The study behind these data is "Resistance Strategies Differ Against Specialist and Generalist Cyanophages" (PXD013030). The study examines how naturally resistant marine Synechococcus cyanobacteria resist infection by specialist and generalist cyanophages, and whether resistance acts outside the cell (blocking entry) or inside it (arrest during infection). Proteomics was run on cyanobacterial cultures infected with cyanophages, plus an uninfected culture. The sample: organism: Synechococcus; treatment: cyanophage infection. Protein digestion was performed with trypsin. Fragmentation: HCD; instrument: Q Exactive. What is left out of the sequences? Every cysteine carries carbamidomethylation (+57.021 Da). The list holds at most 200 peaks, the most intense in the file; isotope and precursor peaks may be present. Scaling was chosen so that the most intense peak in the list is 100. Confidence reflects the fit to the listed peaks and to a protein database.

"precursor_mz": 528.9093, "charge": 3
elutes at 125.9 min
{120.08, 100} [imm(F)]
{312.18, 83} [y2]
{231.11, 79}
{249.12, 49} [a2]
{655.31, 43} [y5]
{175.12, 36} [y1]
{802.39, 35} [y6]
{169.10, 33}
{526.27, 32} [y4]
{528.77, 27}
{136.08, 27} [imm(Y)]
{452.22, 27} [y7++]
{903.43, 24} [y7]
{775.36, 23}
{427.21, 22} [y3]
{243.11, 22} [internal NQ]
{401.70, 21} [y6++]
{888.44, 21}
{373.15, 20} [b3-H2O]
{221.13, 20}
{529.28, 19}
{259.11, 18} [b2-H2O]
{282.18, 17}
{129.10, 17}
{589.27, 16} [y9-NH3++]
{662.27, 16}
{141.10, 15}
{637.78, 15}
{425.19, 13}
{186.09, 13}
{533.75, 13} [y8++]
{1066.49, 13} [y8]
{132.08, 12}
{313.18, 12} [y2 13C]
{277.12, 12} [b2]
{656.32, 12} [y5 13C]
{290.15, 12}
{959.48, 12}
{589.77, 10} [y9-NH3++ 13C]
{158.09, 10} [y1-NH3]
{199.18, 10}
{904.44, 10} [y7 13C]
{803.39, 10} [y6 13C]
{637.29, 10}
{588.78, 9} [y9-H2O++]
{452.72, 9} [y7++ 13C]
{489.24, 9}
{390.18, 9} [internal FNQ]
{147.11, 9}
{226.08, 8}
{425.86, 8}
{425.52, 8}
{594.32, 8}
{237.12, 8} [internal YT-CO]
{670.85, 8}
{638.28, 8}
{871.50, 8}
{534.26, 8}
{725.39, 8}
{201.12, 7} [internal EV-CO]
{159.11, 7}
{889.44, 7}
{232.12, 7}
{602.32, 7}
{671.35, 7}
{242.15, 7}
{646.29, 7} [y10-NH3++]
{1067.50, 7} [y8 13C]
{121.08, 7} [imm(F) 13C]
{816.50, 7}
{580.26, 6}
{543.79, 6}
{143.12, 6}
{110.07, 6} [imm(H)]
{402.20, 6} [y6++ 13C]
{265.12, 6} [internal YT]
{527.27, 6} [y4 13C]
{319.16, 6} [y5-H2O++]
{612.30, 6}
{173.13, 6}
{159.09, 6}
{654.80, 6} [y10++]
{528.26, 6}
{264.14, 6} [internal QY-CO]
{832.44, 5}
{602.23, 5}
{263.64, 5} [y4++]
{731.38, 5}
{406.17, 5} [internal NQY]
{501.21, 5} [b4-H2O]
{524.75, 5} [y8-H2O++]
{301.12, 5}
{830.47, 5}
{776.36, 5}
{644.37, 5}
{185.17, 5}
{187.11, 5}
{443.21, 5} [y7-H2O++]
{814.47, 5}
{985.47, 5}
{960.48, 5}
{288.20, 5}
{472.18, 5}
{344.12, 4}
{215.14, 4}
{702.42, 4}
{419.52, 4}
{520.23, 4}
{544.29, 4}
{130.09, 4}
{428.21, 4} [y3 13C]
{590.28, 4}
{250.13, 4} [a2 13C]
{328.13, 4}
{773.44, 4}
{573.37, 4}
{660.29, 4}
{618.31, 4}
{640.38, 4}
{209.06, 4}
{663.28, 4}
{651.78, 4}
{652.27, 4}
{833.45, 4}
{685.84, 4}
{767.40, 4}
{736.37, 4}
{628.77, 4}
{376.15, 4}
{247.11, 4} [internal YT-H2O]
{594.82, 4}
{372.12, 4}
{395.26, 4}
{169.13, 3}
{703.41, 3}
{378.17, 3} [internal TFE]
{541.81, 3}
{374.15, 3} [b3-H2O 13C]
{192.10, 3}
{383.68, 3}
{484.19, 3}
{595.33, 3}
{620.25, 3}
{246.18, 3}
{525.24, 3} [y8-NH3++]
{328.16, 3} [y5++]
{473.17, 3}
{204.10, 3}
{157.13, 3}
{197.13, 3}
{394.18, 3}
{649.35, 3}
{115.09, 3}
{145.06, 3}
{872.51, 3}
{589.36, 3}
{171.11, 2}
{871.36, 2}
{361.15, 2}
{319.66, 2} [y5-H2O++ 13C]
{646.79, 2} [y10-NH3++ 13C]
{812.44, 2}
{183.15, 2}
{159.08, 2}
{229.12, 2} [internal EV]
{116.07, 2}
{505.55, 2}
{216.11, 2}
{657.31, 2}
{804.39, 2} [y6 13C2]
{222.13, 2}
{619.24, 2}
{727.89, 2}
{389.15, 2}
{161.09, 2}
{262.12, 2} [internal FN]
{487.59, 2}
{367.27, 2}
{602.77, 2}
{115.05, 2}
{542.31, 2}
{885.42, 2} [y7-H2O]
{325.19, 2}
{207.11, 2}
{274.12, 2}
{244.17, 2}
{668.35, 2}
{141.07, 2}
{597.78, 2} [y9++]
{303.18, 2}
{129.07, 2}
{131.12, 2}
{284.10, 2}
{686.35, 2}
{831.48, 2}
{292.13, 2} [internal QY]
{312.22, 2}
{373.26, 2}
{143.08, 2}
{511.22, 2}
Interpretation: EFNQYTFEVDHR
Probability correct: 99%
Other possibilities: nothing close
Modified residues: none
Molecular formula: C71H97N19O23
Calculated mass: 1583.7005 Da
Precursor mass error: +3.5 ppm
Bonds covered: 10 of 11
Termini: one end was not made by the enzyme
Stretches of unproven order: E1-F2